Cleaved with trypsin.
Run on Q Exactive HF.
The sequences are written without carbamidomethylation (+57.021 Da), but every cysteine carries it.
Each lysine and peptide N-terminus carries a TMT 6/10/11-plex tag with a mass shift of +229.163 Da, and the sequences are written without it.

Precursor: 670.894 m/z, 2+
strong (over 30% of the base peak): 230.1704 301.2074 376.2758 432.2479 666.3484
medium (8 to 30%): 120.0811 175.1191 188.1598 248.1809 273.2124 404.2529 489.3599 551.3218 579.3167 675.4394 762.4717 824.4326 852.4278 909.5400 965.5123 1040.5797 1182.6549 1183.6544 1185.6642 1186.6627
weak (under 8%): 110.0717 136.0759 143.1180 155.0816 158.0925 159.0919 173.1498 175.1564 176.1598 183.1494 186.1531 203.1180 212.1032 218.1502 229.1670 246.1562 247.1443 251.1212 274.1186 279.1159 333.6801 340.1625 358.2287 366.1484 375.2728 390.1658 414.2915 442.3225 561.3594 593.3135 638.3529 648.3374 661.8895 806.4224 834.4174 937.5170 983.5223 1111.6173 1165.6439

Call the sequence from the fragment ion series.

Precursor (2+) at m/z 670.894: neutral mass 1339.773 Da.

y ladder (C-terminus first), start = water + proton (19.018):
y1 376.2758: +357.2580 = K(+229.16)
y2 489.3599: +113.0841 = L/I
y3 675.4394: +186.0795 = W
y4 762.4717: +87.0323 = S
y5 909.5400: +147.0683 = F
y6 1040.5797: +131.0397 = M
Delta (MH+ - last y): 300.20 = A with the terminal +229.16

b fragments, read from the N-terminus, starting with one proton (1.007):
b1 301.2074: +300.2001 = A with the terminal +229.16
b2 432.2479: +131.0405 = M
b3 579.3167: +147.0688 = F
b4 666.3484: +87.0317 = S
b5 852.4278: +186.0794 = W
b6 965.5123: +113.0845 = L/I
Beyond the last b ion, up to the whole peptide (MH+, less water): 357.26 = K(+229.16)

The peptide assignment is AMFSWLK, for which the calculated mass is 1339.773 Da. The steps do not tell L from I, so the letters chosen there are not shown by the ladders.

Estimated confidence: 0.99
Ion assignments: 376.2758 is y1 +K, 489.3599 is y2 +L, 675.4394 is y3 +W, 762.4717 is y4 +S, 909.5400 is y5 +F, 1040.5797 is y6 +M, 301.2074 is b1 +A, 432.2479 is b2 +M, 579.3167 is b3 +F, 666.3484 is b4 +S, 852.4278 is b5 +W, 965.5123 is b6 +L, 648.3374 is b4-H2O, 834.4174 is b5-H2O, 273.2124 is a1, 404.2529 is a2, 551.3218 is a3, 638.3529 is a4, 824.4326 is a5, 937.5170 is a6, 661.8895 is prec-H2O++, 251.1212 is int(MF-CO), 274.1186 is int(SW), 279.1159 is int(MF), 366.1484 is int(MFS), 120.0811 is immonium F, 159.0919 is immonium W, 230.1704 is cleaved tag